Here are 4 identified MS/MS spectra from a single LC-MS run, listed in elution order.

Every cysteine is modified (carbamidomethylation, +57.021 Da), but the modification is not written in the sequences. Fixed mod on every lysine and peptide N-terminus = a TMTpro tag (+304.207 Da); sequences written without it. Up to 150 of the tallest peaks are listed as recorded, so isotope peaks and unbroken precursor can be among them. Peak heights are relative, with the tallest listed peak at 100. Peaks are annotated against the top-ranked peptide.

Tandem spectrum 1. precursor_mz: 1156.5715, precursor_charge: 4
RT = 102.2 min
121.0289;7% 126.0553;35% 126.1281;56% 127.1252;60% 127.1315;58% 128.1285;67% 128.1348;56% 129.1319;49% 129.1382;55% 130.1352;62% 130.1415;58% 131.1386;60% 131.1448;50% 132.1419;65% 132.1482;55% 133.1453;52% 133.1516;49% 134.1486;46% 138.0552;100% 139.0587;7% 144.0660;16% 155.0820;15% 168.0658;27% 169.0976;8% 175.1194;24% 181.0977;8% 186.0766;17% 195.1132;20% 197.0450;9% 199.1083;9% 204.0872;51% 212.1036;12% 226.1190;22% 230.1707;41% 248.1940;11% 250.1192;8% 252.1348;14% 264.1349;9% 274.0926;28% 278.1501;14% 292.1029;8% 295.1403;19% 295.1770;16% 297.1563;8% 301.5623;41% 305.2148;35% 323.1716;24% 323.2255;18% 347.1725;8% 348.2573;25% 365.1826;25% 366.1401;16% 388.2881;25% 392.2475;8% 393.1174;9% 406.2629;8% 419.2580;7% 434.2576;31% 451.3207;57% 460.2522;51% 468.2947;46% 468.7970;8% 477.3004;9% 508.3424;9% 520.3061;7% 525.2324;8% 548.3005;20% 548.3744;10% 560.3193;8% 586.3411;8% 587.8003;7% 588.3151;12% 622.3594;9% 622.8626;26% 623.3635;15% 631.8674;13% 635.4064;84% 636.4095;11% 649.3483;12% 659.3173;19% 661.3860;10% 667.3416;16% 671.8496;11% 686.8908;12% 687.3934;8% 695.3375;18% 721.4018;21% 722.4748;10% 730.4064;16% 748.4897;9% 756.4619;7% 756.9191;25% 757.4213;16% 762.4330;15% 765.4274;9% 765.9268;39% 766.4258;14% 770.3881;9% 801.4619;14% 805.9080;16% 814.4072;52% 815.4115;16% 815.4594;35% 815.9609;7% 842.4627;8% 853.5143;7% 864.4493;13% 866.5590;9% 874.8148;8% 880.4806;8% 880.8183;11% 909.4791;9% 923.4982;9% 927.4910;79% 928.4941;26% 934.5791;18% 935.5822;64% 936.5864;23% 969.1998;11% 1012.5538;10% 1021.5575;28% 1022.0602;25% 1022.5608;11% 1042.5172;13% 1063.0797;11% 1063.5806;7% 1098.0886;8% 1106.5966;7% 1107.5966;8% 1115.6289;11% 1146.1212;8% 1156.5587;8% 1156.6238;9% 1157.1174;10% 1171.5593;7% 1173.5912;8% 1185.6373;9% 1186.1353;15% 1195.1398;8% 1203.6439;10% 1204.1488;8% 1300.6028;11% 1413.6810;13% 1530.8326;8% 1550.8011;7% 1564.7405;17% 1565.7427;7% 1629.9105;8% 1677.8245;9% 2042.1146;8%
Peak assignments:
- y1 +R, 175.1194
- y4 +PTS, 460.2522
- y7 +PQE, 814.4072
- y8 +L, 927.4910
- y9 +D, 1042.5172
- y10 +E, 1171.5593
- y11 +E, 1300.6028
- y12 +L, 1413.6810
- y13²⁺ +K, 923.4982
- y15 +PV, 2042.1146
- y15²⁺, 1021.5575
- b1 +E, 434.2576
- b2 +K, 866.5590
- b6²⁺, 671.8496
- b10²⁺, 864.4493
- y8-H2O, 909.4791
- y15-H2O²⁺, 1012.5538
- y16-H3PO4²⁺, 1063.0797
- y17-H3PO4²⁺, 1106.5966
- y19-H3PO4²⁺, 1203.6439
- b3-H3PO4, 935.5822
- b3-H3PO4²⁺, 468.2947
- b6-H3PO4²⁺, 622.8626
- b7-H3PO4²⁺, 686.8908
- b8-H3PO4²⁺, 730.4064
- b8-H2O²⁺, 770.3881
- b9-H3PO4, 1530.8326
- b9-H3PO4²⁺, 765.9268
- b9-H2O²⁺, 805.9080
- b10-H3PO4, 1629.9105
- b10-H3PO4²⁺, 815.4594
- a1, 406.2629
- int. PNT(+79.97), 393.1174
- int. PPDQS, 525.2324
- whole tag, 305.2148
- tag reporter, 126.1281
- tag reporter, 127.1252
- tag reporter, 127.1315
- tag reporter, 128.1285
- tag reporter, 128.1348
- tag reporter, 129.1319
- tag reporter, 129.1382
- tag reporter, 130.1352
- tag reporter, 130.1415
- tag reporter, 131.1386
- tag reporter, 131.1448
- tag reporter, 132.1419
- tag reporter, 132.1482
- tag reporter, 133.1453
- tag reporter, 133.1516
- tag reporter, 134.1486
- b3-H3PO4²⁺ 13C, 468.7970
- b6-H3PO4²⁺ 13C, 623.3635
- b7-H3PO4²⁺ 13C, 687.3934
- b9-H3PO4²⁺ 13C, 766.4258
- y7 13C, 815.4115
- b10-H3PO4²⁺ 13C, 815.9609
- y8 13C, 928.4941
- b3-H3PO4 13C, 936.5864
- y15²⁺ 13C, 1022.0602
- y15²⁺ 13C2, 1022.5608
- y16-H3PO4²⁺ 13C, 1063.5806
- y19-H3PO4²⁺ 13C, 1204.1488
Shortlist:
1. EKS(+79.97)PPDQSAVPNT(+79.97)PPST(+79.97)PVKLEEDLPQEPTSR | 85%
2. EKS(+79.97)PPDQSAVPNTPPS(+79.97)T(+79.97)PVKLEEDLPQEPTSR | 5%
3. EKS(+79.97)PPDQSAVPNT(+79.97)PPS(+79.97)TPVKLEEDLPQEPTSR | 5%
Source protein: Alpha-adducin (Add1, Q9QYC0) | Location: 598-629

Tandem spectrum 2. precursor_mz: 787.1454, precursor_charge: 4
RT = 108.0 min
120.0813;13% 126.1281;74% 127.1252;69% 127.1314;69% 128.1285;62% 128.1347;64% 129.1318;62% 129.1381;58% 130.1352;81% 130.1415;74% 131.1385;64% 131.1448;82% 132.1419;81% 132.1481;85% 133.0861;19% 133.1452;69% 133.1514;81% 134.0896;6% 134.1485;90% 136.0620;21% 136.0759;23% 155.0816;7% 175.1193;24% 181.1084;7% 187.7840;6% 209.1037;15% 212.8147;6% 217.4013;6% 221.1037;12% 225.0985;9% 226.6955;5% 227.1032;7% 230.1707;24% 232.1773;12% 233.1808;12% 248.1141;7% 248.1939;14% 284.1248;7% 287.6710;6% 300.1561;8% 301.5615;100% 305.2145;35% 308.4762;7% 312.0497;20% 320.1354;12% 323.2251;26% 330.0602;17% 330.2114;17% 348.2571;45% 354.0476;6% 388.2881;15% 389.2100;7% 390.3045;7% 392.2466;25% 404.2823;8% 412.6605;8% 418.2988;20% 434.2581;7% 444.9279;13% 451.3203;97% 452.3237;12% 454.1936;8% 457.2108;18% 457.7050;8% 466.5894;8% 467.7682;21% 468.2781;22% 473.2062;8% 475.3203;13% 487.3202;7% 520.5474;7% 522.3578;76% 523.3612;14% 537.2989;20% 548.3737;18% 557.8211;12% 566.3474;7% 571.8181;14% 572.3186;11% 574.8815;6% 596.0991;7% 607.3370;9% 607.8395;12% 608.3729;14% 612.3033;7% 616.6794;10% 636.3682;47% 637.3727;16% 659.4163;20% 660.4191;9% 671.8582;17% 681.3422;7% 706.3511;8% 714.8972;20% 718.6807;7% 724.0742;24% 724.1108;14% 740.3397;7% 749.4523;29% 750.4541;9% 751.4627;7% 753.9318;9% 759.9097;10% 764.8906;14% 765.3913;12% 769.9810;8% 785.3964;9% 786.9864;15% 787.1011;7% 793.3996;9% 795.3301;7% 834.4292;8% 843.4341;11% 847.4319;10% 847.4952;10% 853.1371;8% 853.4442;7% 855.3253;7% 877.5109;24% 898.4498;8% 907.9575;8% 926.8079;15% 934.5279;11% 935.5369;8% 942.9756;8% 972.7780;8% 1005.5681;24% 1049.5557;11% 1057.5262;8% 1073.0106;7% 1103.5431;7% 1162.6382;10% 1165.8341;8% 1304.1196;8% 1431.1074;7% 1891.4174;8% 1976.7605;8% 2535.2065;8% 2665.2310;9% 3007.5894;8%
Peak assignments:
- y1 +K, 451.3203
- y2 +A, 522.3578
- y3 +H, 659.4163
- y3²⁺, 330.2114
- y5 +TS, 847.4952
- y6 +S, 934.5279
- y6²⁺, 467.7682
- y7 +D, 1049.5557
- y8 +L, 1162.6382
- y12²⁺, 759.9097
- y17³⁺, 681.3422
- b1 +Y, 468.2781
- b4 +S(+79.97)VL, 847.4319
- b6 +QQ, 1103.5431
- b2-H3PO4, 537.2989
- b3-H3PO4, 636.3682
- b4-H3PO4, 749.4523
- b5-H3PO4, 877.5109
- b6-H3PO4, 1005.5681
- b7-H3PO4²⁺, 571.8181
- b8-H3PO4²⁺, 607.3370
- b9-H3PO4²⁺, 671.8582
- b11-H3PO4²⁺, 764.8906
- b12-H3PO4²⁺, 793.3996
- b15-H3PO4²⁺, 942.9756
- a3, 706.3511
- int. VEA, 300.1561
- imm Y, 136.0759
- whole tag, 305.2145
- tag reporter, 126.1281
- tag reporter, 127.1252
- tag reporter, 127.1314
- tag reporter, 128.1285
- tag reporter, 128.1347
- tag reporter, 129.1318
- tag reporter, 129.1381
- tag reporter, 130.1352
- tag reporter, 130.1415
- tag reporter, 131.1385
- tag reporter, 131.1448
- tag reporter, 132.1419
- tag reporter, 132.1481
- tag reporter, 133.1452
- tag reporter, 133.1514
- tag reporter, 134.1485
- y1 13C, 452.3237
- y2 13C, 523.3612
- b7-H3PO4²⁺ 13C, 572.3186
- b8-H3PO4²⁺ 13C, 607.8395
- b3-H3PO4 13C, 637.3727
- y3 13C, 660.4191
- b4-H3PO4 13C, 750.4541
- b4-H3PO4 13C2, 751.4627
- b11-H3PO4²⁺ 13C, 765.3913
- y6 13C, 935.5369
Shortlist:
1. YS(+79.97)VLQQHAEADGVEALDSTSHAK at M+1 | 99%
Source protein: Sortilin (Sort1, Q6PHU5) | Location: 790-812

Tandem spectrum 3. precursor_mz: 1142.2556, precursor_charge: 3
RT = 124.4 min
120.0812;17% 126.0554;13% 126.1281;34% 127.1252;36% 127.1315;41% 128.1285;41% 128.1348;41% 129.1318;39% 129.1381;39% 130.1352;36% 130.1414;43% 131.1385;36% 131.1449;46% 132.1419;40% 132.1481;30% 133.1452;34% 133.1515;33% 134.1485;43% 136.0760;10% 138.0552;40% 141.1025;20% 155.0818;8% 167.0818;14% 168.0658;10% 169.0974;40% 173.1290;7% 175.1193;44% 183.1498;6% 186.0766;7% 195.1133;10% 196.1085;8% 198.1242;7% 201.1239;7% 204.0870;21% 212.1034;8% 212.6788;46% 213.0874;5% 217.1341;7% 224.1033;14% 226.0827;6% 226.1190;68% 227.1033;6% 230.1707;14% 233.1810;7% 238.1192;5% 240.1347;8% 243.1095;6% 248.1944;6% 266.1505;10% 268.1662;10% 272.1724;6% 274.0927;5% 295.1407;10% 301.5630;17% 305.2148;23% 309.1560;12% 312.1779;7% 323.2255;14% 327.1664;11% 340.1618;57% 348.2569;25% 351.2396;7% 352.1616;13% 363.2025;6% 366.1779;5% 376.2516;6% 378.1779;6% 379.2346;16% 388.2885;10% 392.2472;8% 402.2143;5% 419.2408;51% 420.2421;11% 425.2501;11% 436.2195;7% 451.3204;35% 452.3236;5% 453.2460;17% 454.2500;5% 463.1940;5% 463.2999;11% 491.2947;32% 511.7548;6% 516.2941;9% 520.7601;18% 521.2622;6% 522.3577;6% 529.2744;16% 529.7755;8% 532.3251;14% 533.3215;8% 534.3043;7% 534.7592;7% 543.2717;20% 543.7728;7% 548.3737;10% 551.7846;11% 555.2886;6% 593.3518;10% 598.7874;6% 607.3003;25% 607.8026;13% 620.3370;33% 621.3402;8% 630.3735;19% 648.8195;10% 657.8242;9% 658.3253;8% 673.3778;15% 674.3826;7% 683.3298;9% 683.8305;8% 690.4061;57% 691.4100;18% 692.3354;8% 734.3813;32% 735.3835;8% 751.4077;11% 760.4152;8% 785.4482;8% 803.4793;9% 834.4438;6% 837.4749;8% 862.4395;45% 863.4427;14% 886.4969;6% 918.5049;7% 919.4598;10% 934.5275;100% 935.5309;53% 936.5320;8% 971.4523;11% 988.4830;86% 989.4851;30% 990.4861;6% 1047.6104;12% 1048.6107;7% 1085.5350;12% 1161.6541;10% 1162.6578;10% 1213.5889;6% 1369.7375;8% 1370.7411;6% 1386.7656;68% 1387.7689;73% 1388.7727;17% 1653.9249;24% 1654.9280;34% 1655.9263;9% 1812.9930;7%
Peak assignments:
- y1 +R, 175.1193
- y2 +H, 312.1779
- y5 +PAL, 593.3518
- y6 +P, 690.4061
- y7 +F, 837.4749
- y7²⁺, 419.2408
- y8 +P, 934.5275
- y9 +L, 1047.6104
- y10 +N, 1161.6541
- y12 +PQ, 1386.7656
- y15 +PAV, 1653.9249
- b1 +W, 491.2947
- b2 +E, 620.3370
- b3 +N, 734.3813
- b4 +Q, 862.4395
- b5 +G, 919.4598
- y6-NH3, 673.3778
- y12-NH3, 1369.7375
- b6-H3PO4, 988.4830
- b7-H3PO4, 1085.5350
- b8-H3PO4, 1213.5889
- a1, 463.2999
- a4, 834.4438
- int. APA, 240.1347
- int. PPA, 266.1505
- int. PAV, 268.1662
- int. PQT-H2O, 309.1560
- int. PQT, 327.1664
- int. PQN, 340.1618
- int. PPAL, 379.2346
- int. PQNL, 453.2460
- int. PPALH, 516.2941
- imm F, 120.0812
- whole tag, 305.2148
- tag reporter, 126.1281
- tag reporter, 127.1252
- tag reporter, 127.1315
- tag reporter, 128.1285
- tag reporter, 128.1348
- tag reporter, 129.1318
- tag reporter, 129.1381
- tag reporter, 130.1352
- tag reporter, 130.1414
- tag reporter, 131.1385
- tag reporter, 131.1449
- tag reporter, 132.1419
- tag reporter, 132.1481
- tag reporter, 133.1452
- tag reporter, 133.1515
- tag reporter, 134.1485
- int. PQNL 13C, 454.2500
- b2 13C, 621.3402
- y6-NH3 13C, 674.3826
- y6 13C, 691.4100
- b3 13C, 735.3835
- b4 13C, 863.4427
- y8 13C, 935.5309
- y8 13C2, 936.5320
- b6-H3PO4 13C, 989.4851
- b6-H3PO4 13C2, 990.4861
- y9 13C, 1048.6107
- y10 13C, 1162.6578
- y12-NH3 13C, 1370.7411
- y12 13C, 1387.7689
- y12 13C2, 1388.7727
- y15 13C, 1654.9280
- y15 13C2, 1655.9263
Shortlist:
1. WENQGS(+79.97)PQTSLSAPAVPQNLPFPPALHR at M+1 | 90%

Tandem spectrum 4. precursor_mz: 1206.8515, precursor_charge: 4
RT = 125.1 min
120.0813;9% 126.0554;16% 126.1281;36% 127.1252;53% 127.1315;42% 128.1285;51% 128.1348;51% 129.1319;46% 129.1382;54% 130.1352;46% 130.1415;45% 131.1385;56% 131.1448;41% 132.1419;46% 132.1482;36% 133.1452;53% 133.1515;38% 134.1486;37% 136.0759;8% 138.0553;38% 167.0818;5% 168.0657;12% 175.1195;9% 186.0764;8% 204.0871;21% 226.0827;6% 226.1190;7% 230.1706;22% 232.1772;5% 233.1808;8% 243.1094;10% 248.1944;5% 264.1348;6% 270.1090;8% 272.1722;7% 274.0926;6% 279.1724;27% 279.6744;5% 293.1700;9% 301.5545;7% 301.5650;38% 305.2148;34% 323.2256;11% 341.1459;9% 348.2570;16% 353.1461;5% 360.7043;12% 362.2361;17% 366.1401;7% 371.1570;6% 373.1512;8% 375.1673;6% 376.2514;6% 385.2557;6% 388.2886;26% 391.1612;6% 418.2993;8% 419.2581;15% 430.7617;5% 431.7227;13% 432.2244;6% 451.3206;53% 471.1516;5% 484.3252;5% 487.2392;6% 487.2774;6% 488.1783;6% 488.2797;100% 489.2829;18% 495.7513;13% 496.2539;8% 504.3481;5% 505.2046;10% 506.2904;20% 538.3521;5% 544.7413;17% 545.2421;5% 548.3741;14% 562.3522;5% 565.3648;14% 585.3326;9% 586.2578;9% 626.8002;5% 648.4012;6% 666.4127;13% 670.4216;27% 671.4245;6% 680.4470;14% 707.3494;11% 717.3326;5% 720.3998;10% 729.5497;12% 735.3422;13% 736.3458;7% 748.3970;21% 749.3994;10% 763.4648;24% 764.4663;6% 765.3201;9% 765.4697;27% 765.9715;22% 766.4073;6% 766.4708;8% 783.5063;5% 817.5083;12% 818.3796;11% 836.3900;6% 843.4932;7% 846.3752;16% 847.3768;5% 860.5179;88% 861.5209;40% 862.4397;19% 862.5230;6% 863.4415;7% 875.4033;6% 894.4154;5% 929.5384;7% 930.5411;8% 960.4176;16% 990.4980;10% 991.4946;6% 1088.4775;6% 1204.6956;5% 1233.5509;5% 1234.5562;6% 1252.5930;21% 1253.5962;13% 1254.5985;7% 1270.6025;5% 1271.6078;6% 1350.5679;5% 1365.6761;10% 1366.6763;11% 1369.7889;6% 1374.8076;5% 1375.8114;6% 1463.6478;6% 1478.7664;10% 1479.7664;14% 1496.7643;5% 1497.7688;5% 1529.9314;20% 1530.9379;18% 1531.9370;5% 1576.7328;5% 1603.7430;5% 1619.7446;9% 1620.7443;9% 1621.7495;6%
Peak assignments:
- y1 +K, 451.3206
- y2 +N, 565.3648
- y3 +T, 666.4127
- y4 +P, 763.4648
- y5 +P, 860.5179
- y5²⁺, 430.7617
- y7³⁺ +KS(+79.97), 487.2774
- b1 +G, 362.2361
- b2 +G, 419.2581
- b3 +S(+79.97), 586.2578
- b5 +PY, 846.3752
- b6 +N, 960.4176
- b7 +Q, 1088.4775
- b9 +FD, 1350.5679
- b10 +I, 1463.6478
- b11 +I, 1576.7328
- y3-H2O, 648.4012
- y5-NH3, 843.4932
- y6-H3PO4, 929.5384
- y9-H3PO4, 1529.9314
- y9-H3PO4²⁺, 765.4697
- b3-H3PO4, 488.2797
- b4-H3PO4, 585.3326
- b5-H3PO4, 748.3970
- b6-H3PO4, 862.4397
- b7-H3PO4, 990.4980
- b9-H3PO4, 1252.5930
- b10-H3PO4, 1365.6761
- b11-H3PO4, 1478.7664
- a5, 818.3796
- int. GPA, 226.1190
- int. NQ, 243.1094
- int. PGD, 270.1090
- int. PAGD, 341.1459
- int. PGDT, 371.1570
- int. PYN, 375.1673
- int. QFD, 391.1612
- int. AK, 504.3481
- int. NQFD, 505.2046
- int. PYNQFD, 765.3201
- imm F, 120.0813
- imm Y, 136.0759
- whole tag, 305.2148
- tag reporter, 126.1281
- tag reporter, 127.1252
- tag reporter, 127.1315
- tag reporter, 128.1285
- tag reporter, 128.1348
- tag reporter, 129.1319
- tag reporter, 129.1382
- tag reporter, 130.1352
- tag reporter, 130.1415
- tag reporter, 131.1385
- tag reporter, 131.1448
- tag reporter, 132.1419
- tag reporter, 132.1482
- tag reporter, 133.1452
- tag reporter, 133.1515
- tag reporter, 134.1486
- b3-H3PO4 13C, 489.2829
- b5-H3PO4 13C, 749.3994
- y4 13C, 764.4663
- y9-H3PO4²⁺ 13C, 765.9715
- y9-H3PO4²⁺ 13C2, 766.4708
- b5 13C, 847.3768
- y5 13C, 861.5209
- y5 13C2, 862.5230
- b6-H3PO4 13C, 863.4415
- y6-H3PO4 13C, 930.5411
- b7-H3PO4 13C, 991.4946
- b9-H3PO4 13C, 1253.5962
- b9-H3PO4 13C2, 1254.5985
- b10-H3PO4 13C, 1366.6763
- b11-H3PO4 13C, 1479.7664
- y9-H3PO4 13C, 1530.9379
- y9-H3PO4 13C2, 1531.9370
Shortlist:
1. GGS(+79.97)PYNQFDIIPGDTLGGHTGPAGDSWLPAKS(+79.97)PPTNK at M+2 | 99%
Source protein: Trinucleotide repeat-containing gene 6B protein (Tnrc6b, Q8BKI2) | Location: 1407-1443

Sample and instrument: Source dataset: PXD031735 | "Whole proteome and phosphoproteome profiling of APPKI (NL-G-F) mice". This one is from Mus musculus. Sample details: material: brain. The digest was prepared with trypsin. Fragmentation was carried out by HCD, with Q Exactive HF as the instrument.